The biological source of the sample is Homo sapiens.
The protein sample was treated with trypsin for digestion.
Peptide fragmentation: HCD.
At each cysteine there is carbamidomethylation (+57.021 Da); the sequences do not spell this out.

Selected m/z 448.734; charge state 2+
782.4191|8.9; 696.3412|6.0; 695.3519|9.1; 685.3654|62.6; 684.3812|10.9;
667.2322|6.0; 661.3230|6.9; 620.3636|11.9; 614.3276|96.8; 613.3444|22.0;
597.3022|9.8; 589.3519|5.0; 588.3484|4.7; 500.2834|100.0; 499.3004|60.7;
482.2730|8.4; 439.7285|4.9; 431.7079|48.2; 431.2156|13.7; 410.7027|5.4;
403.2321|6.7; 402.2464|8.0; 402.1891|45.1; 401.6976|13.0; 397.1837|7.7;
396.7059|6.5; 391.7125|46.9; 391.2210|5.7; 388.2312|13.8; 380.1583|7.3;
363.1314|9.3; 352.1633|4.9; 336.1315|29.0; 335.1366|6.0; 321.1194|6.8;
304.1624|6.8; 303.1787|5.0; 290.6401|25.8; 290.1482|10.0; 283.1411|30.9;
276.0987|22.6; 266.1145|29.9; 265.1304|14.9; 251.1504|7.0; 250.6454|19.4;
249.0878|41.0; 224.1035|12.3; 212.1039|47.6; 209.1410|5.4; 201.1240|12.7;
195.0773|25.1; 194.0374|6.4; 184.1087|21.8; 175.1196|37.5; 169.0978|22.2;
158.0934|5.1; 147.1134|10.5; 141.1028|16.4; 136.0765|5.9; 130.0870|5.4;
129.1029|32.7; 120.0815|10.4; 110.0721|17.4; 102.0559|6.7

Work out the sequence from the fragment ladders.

The neutral mass calculated from the precursor m/z 448.734 and charge 2+ is 895.453 Da.

y ions read from the C-terminal end; the starting point is water plus a proton (19.018):
y1 175.1196: +156.1018 = R
y2 304.1624: +129.0428 = perhaps E
y3 403.2321: +99.0697 = V
y4 500.2834: +97.0513 = P
y5 614.3276: +114.0442 = N
y6 685.3654: +71.0378 = A
y7 782.4191: +97.0537 = P
MH+ - last y ion: 114.04 = N

From the N-terminus, the b series, with one proton (1.007) as its origin:
b2 212.1039: +211.0966 = possibly N + P (order not shown)
b3 283.1411: +71.0372 = A
b4 397.1837: +114.0426 = N

What the steps support is NPANPV[gap 129.0428]R; they leave the rest open.

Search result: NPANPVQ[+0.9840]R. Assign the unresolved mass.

Q[+0.9840] weighs 129.043, for the gap of 129.0428.
Calculated mass 895.451 Da; observed 895.453 Da.

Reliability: secure
Ions assigned: y_1 175.1196, y_2 304.1624, y_3 403.2321, y_4 500.2834, y_4++ 250.6454, y_5 614.3276, y_6 685.3654, y_7 782.4191, y_7++ 391.7125, b_2 212.1039, b_3 283.1411, b_4 397.1837, y_1-NH3 158.0934, y_4-H2O 482.2730, y_5-NH3 597.3022, b_2-NH3 195.0773, b_3-H2O 265.1304, b_3-NH3 266.1145, b_4-NH3 380.1583, a_2 184.1087, precursor-H2O++ 439.7285, internal PA-CO 141.1028, internal PA 169.0978